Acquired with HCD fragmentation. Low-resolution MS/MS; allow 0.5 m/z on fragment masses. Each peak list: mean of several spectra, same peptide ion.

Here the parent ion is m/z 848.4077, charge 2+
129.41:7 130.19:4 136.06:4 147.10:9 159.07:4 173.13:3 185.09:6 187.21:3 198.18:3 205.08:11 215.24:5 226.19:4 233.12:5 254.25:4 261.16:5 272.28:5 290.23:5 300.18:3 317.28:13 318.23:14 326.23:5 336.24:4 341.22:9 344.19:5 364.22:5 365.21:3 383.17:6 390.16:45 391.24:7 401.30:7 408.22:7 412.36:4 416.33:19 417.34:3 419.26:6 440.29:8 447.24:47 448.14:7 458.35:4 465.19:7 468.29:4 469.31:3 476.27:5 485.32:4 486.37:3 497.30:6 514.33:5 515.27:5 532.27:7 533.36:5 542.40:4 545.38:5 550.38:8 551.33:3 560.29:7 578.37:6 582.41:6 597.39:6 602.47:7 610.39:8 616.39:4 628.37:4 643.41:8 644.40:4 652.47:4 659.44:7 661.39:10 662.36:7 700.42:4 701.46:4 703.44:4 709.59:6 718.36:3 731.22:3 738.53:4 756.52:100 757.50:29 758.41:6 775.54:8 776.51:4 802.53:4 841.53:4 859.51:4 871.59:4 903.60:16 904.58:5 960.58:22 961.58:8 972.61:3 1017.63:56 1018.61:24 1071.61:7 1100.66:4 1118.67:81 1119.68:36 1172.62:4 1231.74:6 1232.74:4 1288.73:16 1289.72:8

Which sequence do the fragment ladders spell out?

From precursor m/z 848.4077 and charge 2+, the neutral mass comes to 1694.801 Da.

From the C-terminus, the y series, with water plus one proton (19.018) as its origin:
y1 147.10: +128.08 = K/Q
y3 317.28: +170.18 = a mass that would fit A + V, or G + L/I
y4 416.33: +99.05 = V
y5 545.38: +129.05 = E
y6 602.47: +57.09 = G
y7 659.44: +56.97 = G
y8 756.52: +97.08 = P
y9 903.60: +147.08 = F
y10 960.58: +56.98 = G
y11 1017.63: +57.05 = G
y12 1118.67: +101.04 = T
y13 1231.74: +113.07 = L/I
y14 1288.73: +56.99 = G
Mass difference, last y ion to MH+: 407.08 = an unresolved gap

From the N-terminus, the b series, with one proton (1.007) as its origin:
b2 261.16: +260.15 = a mass that would fit E + M, or F + L/I, or L/I + M(+15.99), or P + Y
b3 408.22: +147.06 = perhaps F, or M(+15.99)
b4 465.19: +56.97 = G
b5 578.37: +113.18 = L/I

That gives [gap 260.15][gap 147.06]GLTGGFPGGEV[gap 170.18](K/Q); these steps do not settle the rest. L stands for leucine or isoleucine, which have the same mass.

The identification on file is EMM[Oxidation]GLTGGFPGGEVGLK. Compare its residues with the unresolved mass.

EM weighs 260.083, for the gap of 260.15.
M[Oxidation] weighs 147.035, for the gap of 147.06.
GL weighs 170.106, for the gap of 170.18.
Whole peptide: calculated 1694.801 Da, measured 1694.801.

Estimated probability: 0.99
Labelled peaks: 147.10 = y1, 317.28 = y3, 416.33 = y4, 545.38 = y5, 602.47 = y6, 659.44 = y7, 756.52 = y8, 903.60 = y9, 960.58 = y10, 1017.63 = y11, 1118.67 = y12, 1231.74 = y13, 1288.73 = y14, 261.16 = b2, 408.22 = b3, 465.19 = b4, 578.37 = b5, 738.53 = y8-18, 1100.66 = y12-18, 390.16 = b3-18, 447.24 = b4-18, 560.29 = b5-18, 661.39 = b6-18, 718.36 = b7-18, 233.12 = a2, 550.38 = a5, 391.24 = b3-18+i, 417.34 = y4+i, 448.14 = b4-18+i, 757.50 = y8+i, 904.58 = y9+i, 961.58 = y10+i, 1018.61 = y11+i, 1119.68 = y12+i, 1232.74 = y13+i, 1289.72 = y14+i